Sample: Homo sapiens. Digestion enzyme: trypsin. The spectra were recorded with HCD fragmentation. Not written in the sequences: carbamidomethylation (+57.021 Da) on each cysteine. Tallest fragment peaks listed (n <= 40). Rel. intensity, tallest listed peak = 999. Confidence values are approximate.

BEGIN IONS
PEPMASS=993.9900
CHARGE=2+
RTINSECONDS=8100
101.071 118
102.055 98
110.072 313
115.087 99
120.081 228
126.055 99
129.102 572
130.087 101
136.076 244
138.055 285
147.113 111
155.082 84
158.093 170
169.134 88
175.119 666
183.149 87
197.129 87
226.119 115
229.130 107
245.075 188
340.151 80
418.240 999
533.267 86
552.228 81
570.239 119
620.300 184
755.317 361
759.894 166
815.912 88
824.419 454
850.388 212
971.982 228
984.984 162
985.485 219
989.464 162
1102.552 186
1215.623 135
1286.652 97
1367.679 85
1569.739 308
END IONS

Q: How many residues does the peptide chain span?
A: A total of 18 residues.

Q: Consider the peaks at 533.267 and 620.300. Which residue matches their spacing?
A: Observed 87.033, residue mass 87.032, matched to serine (S).

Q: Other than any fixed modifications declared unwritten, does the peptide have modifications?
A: Yes, the following: cyclisation to pyroglutamate on the N-terminus.

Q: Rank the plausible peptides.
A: [Gln->pyro-Glu]-QLDETNALLRTESDTAAR
Confidence: 99%

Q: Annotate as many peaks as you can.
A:
* 101.071 = immonium Q
* 102.055 = immonium E
* 158.093 = y1-NH3
* 175.119 = y1
* 197.129 = a2
* 229.130 = y2-NH3
* 245.075 = int(DE)
* 340.151 = b3
* 418.240 = y4
* 533.267 = y5
* 552.228 = b5-H2O
* 570.239 = b5
* 620.300 = y6
* 755.317 = b7
* 759.894 = y14^2
* 815.912 = y15-NH3^2
* 824.419 = y15^2
* 850.388 = y8
* 984.984 = parent-H2O^2
* 985.485 = parent-NH3^2
* 989.464 = y9-NH3
* 1102.552 = y10-NH3
* 1215.623 = y11-NH3
* 1367.679 = b12
* 1569.739 = b14